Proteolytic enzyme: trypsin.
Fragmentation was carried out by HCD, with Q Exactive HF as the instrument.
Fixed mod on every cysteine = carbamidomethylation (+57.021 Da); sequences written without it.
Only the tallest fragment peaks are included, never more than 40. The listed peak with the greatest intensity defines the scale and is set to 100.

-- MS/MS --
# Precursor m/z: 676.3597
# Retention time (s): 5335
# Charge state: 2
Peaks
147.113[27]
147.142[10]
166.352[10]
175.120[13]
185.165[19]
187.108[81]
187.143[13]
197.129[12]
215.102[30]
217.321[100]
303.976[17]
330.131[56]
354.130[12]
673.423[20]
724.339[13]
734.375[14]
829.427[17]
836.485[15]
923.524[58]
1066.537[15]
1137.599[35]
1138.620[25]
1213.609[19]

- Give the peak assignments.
  187.108 a2, 923.524 y8, 330.131 b3, 1137.599 y10, 215.102 b2, 147.113 y1, 673.423 y6, 836.485 y7

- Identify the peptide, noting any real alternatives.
  DVDVSYLSNLVK (prob. 99%)